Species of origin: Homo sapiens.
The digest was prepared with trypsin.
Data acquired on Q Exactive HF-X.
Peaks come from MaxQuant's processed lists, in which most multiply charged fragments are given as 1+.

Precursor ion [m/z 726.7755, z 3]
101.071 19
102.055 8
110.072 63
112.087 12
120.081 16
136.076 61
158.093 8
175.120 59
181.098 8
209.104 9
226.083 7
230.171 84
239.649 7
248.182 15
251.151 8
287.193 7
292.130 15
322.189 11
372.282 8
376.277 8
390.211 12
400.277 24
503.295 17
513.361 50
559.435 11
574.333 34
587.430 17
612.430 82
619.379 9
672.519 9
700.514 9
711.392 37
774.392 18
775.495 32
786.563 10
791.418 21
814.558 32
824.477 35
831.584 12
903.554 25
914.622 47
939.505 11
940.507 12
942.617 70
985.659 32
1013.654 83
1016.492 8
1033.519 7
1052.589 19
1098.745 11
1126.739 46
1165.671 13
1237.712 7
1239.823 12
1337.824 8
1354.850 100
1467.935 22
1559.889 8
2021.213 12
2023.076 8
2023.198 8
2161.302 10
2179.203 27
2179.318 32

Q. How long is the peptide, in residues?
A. 16 residues.

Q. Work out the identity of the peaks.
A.
175.120: y1 +R
390.211: y4 +GSA
503.295: y5 +L
574.333: y6 +A
711.392: y7 +H
824.477: y8 +L
939.505: y9 +D
1052.589: y10 +L
1165.671: y11 +L
587.430: b1 +[TMT6plex]-K[TMT6plex]
700.514: b2 +L
814.558: b3 +N
942.617: b4 +Q
1013.654: b5 +A
1126.739: b6 +L
1239.823: b7 +L
1354.850: b8 +D
1467.935: b9 +L
158.093: y1-NH3
1337.824: b8-NH3
559.435: a1
672.519: a2
786.563: a3
914.622: a4
985.659: a5
1098.745: a6
209.104: internal-HA
251.151: internal-LH
322.189: internal-LHA
101.071: immonium Q
110.072: immonium H
112.087: immonium R-NH3
230.171: tag ion
940.507: y9 isotope

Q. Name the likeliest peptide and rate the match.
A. [TMT6plex]-K[TMT6plex]LNQALLDLHALGSAR
Match probability: 99%
Could also be: none

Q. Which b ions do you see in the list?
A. b1, b2, b3, b4, b5, b6, b7, b8 and b9.

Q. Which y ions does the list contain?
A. y1, y4, y5, y6, y7, y8, y9, y10 and y11.

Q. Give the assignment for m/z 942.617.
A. m/z 942.617 is due to b4, that is, the first 4 residues (KLNQ), charge 1+.